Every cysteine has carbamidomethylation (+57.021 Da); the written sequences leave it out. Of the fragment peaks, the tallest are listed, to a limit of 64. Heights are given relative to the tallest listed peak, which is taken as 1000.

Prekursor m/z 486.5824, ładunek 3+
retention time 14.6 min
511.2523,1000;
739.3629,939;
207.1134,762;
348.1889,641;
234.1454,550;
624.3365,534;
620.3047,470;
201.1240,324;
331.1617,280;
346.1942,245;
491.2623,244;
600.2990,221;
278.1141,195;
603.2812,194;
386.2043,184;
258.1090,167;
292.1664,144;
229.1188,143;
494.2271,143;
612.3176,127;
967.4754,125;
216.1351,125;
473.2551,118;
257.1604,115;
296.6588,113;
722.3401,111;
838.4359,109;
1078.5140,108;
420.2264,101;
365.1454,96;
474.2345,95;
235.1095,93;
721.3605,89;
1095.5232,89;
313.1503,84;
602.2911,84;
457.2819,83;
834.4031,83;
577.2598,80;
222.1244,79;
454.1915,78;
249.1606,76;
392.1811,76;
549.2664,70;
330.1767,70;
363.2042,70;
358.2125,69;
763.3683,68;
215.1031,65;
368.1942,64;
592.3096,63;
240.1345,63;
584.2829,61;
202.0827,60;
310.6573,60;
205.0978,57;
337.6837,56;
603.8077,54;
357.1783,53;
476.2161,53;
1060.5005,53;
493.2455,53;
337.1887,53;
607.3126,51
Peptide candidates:
1. AYKQEVDLYNSK: 99%
Modified residues: none; Formula: C65H100N16O22; Monoisotopic mass: 1456.7198 Da; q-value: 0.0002; Observed mass: 1456.725 Da
Explained peaks:
511.2523 → y4+
739.3629 → y6+
207.1134 → a2+
348.1889 → y3+
234.1454 → y2+
624.3365 → y5+
620.3047 → b5+
201.1240 → internal-EV-CO
331.1617 → y3-NH3+
491.2623 → b4+
278.1141 → internal-YN
603.2812 → b5-NH3+
386.2043 → internal-KQE
258.1090 → internal-QE
292.1664 → internal-YK
229.1188 → internal-EV
494.2271 → y4-NH3+
612.3176 → y10++
967.4754 → y8+
216.1351 → y2-H2O+
473.2551 → b4-H2O+
257.1604 → internal-KQ
722.3401 → y6-NH3+
838.4359 → y7+
1078.5140 → y9-NH3+
420.2264 → internal-YKQ
365.1454 → internal-YNS
474.2345 → b4-NH3+
235.1095 → b2+
602.2911 → b5-H2O+
834.4031 → b7+
392.1811 → internal-DLY
549.2664 → internal-YKQE
330.1767 → y3-H2O+
363.2042 → b3+
215.1031 → internal-VD
368.1942 → internal-KQE-H2O
592.3096 → a5+
202.0827 → internal-NS
310.6573 → b5++
603.8077 → y10-NH3++
357.1783 → internal-QEV
493.2455 → y4-H2O+
607.3126 → y5-NH3+

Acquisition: The origin of the sample is Galleria mellonella. Sample details: material: saliva; time: larva; medium: beeswax. Protease for the digest: trypsin. The spectra were recorded on Q Exactive HF.